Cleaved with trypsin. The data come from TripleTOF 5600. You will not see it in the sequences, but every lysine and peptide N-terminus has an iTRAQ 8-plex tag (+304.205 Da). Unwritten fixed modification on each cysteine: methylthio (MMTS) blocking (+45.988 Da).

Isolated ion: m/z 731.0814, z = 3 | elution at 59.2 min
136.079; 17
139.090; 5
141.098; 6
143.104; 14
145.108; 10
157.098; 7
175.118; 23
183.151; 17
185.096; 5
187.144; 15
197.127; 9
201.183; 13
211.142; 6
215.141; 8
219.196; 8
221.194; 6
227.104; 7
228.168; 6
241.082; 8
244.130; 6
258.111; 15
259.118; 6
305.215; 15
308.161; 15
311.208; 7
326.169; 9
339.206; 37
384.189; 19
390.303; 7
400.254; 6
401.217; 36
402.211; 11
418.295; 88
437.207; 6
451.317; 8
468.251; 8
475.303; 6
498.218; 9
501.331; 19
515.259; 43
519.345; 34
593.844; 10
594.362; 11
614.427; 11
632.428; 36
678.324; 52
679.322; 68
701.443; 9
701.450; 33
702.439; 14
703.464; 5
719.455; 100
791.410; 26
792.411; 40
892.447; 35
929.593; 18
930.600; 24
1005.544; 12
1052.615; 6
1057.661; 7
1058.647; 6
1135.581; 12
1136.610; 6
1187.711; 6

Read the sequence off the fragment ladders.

From precursor m/z 731.0814 and charge 3+, the neutral mass comes to 2190.222 Da.

y series from the C-terminal end, starting value H2O + H+ (19.018):
y1 175.118: +156.100 = R
y3 401.217: +226.099 = a gap that could be E + P
y4 515.259: +114.042 = N
y5 678.324: +163.065 = Y
y6 791.410: +113.086 = L/I
y7 892.447: +101.037 = T
y8 1005.544: +113.097 = L/I
End of the y ladder to MH+: 1185.69 = an unresolved gap

The b ions, taken from the N-terminus, build up from a proton (1.007):
b1 418.295: +417.288 = L/I with the terminal +304.21
b2 519.345: +101.050 = T
b3 632.428: +113.083 = L/I
b4 719.455: +87.027 = S
b6 929.593: +210.138 = a gap that could be L/I + P
b7 1057.661: +128.068 = Q

Across the two ladders, b 1057.661 to the complement of y 1005.544: 129.03 = E

What the steps support is LTLS[gap 210.138]QELTLYN[gap 226.099]R; they leave the rest open. L = Leu or Ile.

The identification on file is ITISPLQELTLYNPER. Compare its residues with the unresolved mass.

PL accounts for the 210.138 gap (calc. 210.137).
PE accounts for the 226.099 gap (calc. 226.095).
The whole peptide comes to 2190.220 Da, against 2190.222 measured.

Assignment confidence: 0.99
Ions assigned: 175.118 -> y1 +R | 401.217 -> y3 +PE | 515.259 -> y4 +N | 678.324 -> y5 +Y | 791.410 -> y6 +L | 892.447 -> y7 +T | 1005.544 -> y8 +L | 418.295 -> b1 +I | 519.345 -> b2 +T | 632.428 -> b3 +I | 719.455 -> b4 +S | 929.593 -> b6 +PL | 1057.661 -> b7 +Q | 384.189 -> y3-NH3 | 501.331 -> b2-H2O | 614.427 -> b3-H2O | 701.450 -> b4-H2O | 390.303 -> a1 | 183.151 -> internal PL-CO | 187.144 -> internal TI-CO | 197.127 -> internal TI-H2O | 211.142 -> internal PL | 215.141 -> internal TI | 227.104 -> internal PE | 258.111 -> internal QE | 339.206 -> internal PLQ | 305.215 -> cleaved tag